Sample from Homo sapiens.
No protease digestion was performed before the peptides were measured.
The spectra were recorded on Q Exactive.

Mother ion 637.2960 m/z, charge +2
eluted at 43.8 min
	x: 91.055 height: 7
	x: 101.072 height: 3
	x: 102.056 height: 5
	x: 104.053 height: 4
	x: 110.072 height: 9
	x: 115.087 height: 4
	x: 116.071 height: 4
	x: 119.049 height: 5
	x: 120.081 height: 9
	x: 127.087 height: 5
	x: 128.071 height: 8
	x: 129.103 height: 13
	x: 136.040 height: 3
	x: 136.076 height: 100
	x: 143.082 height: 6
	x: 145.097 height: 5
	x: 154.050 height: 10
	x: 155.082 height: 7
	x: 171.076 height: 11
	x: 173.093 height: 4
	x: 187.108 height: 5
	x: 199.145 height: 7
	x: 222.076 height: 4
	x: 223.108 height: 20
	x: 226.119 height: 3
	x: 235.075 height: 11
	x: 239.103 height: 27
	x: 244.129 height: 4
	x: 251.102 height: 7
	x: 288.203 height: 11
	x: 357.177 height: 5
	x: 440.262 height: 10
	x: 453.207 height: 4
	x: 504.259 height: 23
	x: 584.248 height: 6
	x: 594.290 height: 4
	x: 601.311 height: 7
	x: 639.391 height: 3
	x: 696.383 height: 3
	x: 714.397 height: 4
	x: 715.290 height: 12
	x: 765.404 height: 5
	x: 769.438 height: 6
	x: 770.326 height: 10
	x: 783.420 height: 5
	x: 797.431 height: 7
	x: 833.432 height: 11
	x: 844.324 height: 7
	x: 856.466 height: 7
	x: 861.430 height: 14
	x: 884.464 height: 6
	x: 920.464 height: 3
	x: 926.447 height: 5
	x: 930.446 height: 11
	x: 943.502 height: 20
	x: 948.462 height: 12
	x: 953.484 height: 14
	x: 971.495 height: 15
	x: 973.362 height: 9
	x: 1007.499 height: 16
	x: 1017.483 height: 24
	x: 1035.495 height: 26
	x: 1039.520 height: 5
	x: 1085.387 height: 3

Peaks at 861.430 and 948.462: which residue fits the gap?
The residue mass of serine (S) is 87.032, which matches the gap of 87.032.

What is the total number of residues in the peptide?
11 residues.

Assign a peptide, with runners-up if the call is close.
SM(+15.99)IRPPYSSYG
ID confidence: 0.99

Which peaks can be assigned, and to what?
239.10 -> y_2 | 926.45 -> y_8 | 1039.52 -> y_9 | 235.08 -> b_2 | 504.26 -> b_4 | 601.31 -> b_5 | 861.43 -> b_7 | 948.46 -> b_8 | 1035.50 -> b_9 | 171.08 -> b_2-CH4SO | 440.26 -> b_4-CH4SO | 797.43 -> b_7-CH4SO | 884.46 -> b_8-CH4SO | 930.45 -> b_8-H2O | 971.50 -> b_9-CH4SO | 1017.48 -> b_9-H2O | 833.43 -> a_7 | 920.46 -> a_8 | 1007.50 -> a_9 | 223.11 -> internal YS-CO | 251.10 -> internal YS | 104.05 -> immonium M | 136.08 -> immonium Y

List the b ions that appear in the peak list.
b2, b4, b5, b7, b8 and b9.